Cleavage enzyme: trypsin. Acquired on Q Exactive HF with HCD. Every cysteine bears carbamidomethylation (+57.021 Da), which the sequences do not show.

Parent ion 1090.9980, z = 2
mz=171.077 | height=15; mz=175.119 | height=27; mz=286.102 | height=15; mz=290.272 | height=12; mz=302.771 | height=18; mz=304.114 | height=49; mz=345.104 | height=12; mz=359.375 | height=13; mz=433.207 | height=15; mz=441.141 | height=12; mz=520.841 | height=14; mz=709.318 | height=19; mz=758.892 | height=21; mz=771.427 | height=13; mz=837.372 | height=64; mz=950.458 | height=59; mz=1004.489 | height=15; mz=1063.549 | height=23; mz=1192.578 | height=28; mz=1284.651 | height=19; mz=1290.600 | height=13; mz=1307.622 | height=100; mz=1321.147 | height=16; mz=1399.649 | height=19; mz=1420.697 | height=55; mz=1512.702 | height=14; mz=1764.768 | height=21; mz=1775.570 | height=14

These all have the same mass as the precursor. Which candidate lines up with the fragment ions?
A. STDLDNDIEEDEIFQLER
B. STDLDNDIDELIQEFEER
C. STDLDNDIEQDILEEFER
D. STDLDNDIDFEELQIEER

B = STDLDNDIDELIQEFEER. Totals of matched b and y ions: 5 for A, 11 for B, 6 for C and 7 for D.

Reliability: 0.99
Matched peaks: {"b2-H2O": 171.077, "y1": 175.119, "b3-H2O": 286.102, "b3": 304.114, "int DND": 345.104, "y3": 433.207, "y5": 709.318, "y6": 837.372, "y7": 950.458, "y8": 1063.549, "y9": 1192.578, "y10-NH3": 1290.600, "y10": 1307.622, "y11": 1420.697, "y14": 1764.768}